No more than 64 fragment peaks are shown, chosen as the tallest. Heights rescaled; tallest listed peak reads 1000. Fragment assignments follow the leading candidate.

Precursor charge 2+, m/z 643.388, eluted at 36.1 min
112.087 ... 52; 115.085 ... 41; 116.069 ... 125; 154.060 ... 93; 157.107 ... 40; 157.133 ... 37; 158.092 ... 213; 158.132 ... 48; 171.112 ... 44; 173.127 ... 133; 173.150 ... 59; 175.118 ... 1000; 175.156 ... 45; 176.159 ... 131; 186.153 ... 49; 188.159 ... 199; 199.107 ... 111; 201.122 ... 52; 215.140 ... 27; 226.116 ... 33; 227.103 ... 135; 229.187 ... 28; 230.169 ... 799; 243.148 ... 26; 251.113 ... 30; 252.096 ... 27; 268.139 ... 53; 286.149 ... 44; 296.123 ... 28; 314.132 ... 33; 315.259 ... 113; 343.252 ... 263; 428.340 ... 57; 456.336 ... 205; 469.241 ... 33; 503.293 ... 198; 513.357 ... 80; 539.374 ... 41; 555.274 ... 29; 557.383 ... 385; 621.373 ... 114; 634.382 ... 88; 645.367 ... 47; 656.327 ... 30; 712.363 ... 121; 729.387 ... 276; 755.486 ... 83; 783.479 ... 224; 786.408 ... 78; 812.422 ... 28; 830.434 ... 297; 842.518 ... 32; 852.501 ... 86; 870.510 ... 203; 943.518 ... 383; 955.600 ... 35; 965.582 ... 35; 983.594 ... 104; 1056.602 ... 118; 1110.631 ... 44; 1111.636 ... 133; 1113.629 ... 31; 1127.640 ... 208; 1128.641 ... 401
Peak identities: y1 +R 175.118, y4 +SLQ 503.293, y6 +PE 729.387, y7 +T 830.434, y8 +I 943.518, b1 +(tmt)-L 343.252, b2 +I 456.336, b3 +T 557.383, b5 +PE 783.479, b6 +S 870.510, b7 +L 983.594, y1-H2O 157.107, y1-NH3 158.092, y2-NH3 286.149, y6-NH3 712.363, y7-H2O 812.422, b3-H2O 539.374, b6-H2O 852.501, b7-H2O 965.582, a1 315.259, a2 428.340, a5 755.486, a6 842.518, a7 955.600, parent-H2O++ 634.382, internal-TP-CO 171.112, internal-SL-CO 173.127, internal-TP 199.107, internal-SL 201.122, internal-IT 215.140, internal-PE 227.103, internal-PES-H2O 296.123, internal-PES 314.132, internal-PESLQ 555.274, Imm-R-NH3 112.087, intact tag 230.169
First choice: (tmt)-LITPESLQR
Match probability: 99%
Mods: a TMT 6/10/11-plex tag on the N-terminus
Bond coverage: 7 of 8
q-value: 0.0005
Measured neutral mass: 1284.761 Da

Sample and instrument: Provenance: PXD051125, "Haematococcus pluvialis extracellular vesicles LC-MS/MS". Conditions of this sample: organism: Haematococcus pluvialis; material: extracellular vesicles from culture medium; treatment: high light (350 µmol/m2/s) and sodium acetate (45 mM) stress; extract: exosome protein extraction kit, tryptic peptides; method: TMT labelling, HPLC fractionation, LC-MS/MS. Digestion: trypsin.